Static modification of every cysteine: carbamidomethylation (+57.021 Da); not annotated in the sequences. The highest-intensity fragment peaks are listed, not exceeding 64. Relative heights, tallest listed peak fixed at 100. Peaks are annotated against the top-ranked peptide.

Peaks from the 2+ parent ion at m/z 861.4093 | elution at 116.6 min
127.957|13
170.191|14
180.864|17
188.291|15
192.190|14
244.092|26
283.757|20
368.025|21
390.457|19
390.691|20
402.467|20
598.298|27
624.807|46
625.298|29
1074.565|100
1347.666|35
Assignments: 598.298 y4, 1074.565 y8, 1347.666 y10, 244.092 b2
Proposed peptides: {"NEMCLSYLLYYPR": "90%"}
Theoretical neutral mass: 1720.7953 Da | Precursor mass error: +5.1 ppm | Bonds covered: 4 of 12 | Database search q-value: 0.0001 | From protein: DBH-like monooxygenase protein 1 (Moxd1, Q9CXI3) | Taxon: Mus musculus | Precursor neutral mass: 1720.804 Da | Order not shown by the fragments: N1-E2, C4-L5, S6-L9, Y10-R13

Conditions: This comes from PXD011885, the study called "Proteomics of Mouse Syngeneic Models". Organism: Mus musculus. Conditions of this sample: strain: 4T1; tumor type: breast cancer; extract: membrane-enriched fraction. Digest: trypsin. Acquisition details: instrument Q Exactive, fragmentation HCD.